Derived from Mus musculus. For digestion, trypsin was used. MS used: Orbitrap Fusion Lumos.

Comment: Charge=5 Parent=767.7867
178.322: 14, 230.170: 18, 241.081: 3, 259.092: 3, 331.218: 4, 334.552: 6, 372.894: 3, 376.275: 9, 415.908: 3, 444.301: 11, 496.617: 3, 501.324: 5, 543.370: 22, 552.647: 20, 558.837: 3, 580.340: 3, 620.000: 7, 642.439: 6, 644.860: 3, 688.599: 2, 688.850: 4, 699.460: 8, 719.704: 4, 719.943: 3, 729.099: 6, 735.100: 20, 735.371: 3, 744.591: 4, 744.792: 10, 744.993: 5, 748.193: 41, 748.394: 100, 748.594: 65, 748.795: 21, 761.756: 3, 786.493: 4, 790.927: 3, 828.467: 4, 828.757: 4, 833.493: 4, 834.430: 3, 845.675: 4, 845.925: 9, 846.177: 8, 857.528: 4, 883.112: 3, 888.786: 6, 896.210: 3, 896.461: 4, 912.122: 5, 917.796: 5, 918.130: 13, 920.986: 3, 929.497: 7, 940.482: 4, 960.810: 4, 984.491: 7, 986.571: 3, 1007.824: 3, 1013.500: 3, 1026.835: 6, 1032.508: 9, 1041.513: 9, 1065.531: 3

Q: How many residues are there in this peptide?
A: 30 residues.

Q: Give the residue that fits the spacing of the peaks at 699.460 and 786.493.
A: The gap is 87.033, which matches serine (S), residue mass 87.032.

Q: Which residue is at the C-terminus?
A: K = lysine.

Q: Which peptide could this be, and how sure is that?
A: [+229.1629]-TLVVGSAESYTSRPSDSDVS[+79.9663]LEEDREALRK[+229.1629] (85%) / [+229.1629]-TLVVGSAESYTSRPSDS[+79.9663]DVSLEEDREALRK[+229.1629] (10%)

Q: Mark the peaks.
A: whole tag 230.170 | b1 331.218 | y6+++ 334.552 | y7+++ 372.894 | y1 376.275 | y8+++ 415.908 | b2 444.301 | y10+++ 496.617 | y6++ 501.324 | b3 543.370 | y7++ 558.837 | b4 642.439 | b5 699.460 | p-H3PO4^5 748.193 | p-H3PO4^5 M+1 748.394 | p-H3PO4^5 M+2 748.594 | p-H3PO4^5 M+3 748.795 | b6 786.493 | b13++ 790.927 | y12-H3PO4++ 828.467 | b7 857.528 | y14-H3PO4++ 929.497 | b16++ 940.482 | b8 986.571 | b18-H2O++ 1032.508 | b18++ 1041.513

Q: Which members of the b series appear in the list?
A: b1, b2, b3, b4, b5, b6, b7, b8, b13, b16 and b18.

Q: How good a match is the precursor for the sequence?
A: Using the theoretical m/z of 767.7891, one obtains an error of -3.1 ppm.